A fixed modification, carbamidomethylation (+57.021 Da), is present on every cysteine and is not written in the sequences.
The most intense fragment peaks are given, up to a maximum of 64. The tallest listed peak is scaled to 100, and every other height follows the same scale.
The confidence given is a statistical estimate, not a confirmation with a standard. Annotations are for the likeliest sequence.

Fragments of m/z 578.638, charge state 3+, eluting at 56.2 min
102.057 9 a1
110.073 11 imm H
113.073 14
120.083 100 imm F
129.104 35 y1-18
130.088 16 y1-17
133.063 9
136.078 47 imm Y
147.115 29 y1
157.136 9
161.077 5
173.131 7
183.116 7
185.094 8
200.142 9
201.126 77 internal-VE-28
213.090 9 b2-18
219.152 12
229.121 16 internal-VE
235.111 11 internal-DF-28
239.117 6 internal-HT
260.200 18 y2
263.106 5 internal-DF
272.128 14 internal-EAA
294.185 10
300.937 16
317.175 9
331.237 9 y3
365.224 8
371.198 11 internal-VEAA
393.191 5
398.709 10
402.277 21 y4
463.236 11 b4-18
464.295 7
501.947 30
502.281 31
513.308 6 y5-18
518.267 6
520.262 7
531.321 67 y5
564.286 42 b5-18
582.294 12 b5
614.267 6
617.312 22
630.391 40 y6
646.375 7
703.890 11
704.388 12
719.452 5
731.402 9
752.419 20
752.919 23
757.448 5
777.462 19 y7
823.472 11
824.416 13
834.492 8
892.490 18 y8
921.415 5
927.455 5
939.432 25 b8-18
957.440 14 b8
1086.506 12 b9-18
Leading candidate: ETIHTPYDFVEAAIK (very high)
Calculated monoisotopic mass: 1732.8672 Da | Neutral mass: 1732.892 Da

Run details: Recorded for this sample: material: bacterial cells; medium: meat simulation medium; time: exponential growth phase. Cleaved with trypsin. These are HCD spectra acquired on Q Exactive HF-X.